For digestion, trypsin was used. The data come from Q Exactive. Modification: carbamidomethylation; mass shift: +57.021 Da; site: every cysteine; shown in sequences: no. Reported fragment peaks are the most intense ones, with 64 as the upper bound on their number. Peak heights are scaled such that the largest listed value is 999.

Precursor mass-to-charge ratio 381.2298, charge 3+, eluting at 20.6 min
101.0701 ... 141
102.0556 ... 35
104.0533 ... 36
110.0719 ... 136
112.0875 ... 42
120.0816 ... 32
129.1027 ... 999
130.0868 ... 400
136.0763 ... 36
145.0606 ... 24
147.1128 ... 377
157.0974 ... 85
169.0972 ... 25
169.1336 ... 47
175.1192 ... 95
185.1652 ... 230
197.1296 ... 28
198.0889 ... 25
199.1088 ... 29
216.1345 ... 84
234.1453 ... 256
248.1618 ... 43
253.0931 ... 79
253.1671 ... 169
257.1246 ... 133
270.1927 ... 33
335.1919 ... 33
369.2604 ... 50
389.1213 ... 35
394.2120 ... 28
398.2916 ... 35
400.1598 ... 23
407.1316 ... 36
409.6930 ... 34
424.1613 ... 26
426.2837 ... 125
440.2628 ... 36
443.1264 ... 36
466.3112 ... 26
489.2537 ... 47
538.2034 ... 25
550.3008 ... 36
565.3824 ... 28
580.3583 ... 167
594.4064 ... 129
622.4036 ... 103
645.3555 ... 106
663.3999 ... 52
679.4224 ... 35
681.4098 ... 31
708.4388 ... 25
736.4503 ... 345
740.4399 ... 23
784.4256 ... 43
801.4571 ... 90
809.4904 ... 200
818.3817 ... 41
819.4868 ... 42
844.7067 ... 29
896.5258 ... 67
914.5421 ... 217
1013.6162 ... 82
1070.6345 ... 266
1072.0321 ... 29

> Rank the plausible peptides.
AGVIRPVNTSK
Reliability: 99%

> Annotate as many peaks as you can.
a2 101.0701, imm R-NH3 112.0875, y1-H2O 129.1027, y1-NH3 130.0868, y1 147.1128, y2-H2O 216.1345, y2 234.1453, y3 335.1919, internal VIR 369.2604, internal GVIR 426.2837, internal VIRP 466.3112, y6 645.3555, y7-NH3 784.4256, y7 801.4571, y8-H2O 896.5258, y8 914.5421, y9 1013.6162, y10 1070.6345

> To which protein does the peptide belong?
Extracellular solute-binding protein (FUT82_07510, A0AAE6ITW6, Treponema phagedenis), residues 258 to 268 (not unique: other genes encoding it, 1).

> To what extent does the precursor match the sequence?
The mass error is +5.3 ppm, as the calculated m/z is 381.2278.

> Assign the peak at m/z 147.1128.
The ion y1 gives the peak at m/z 147.1128; it corresponds to the last residue (K), charge 1+.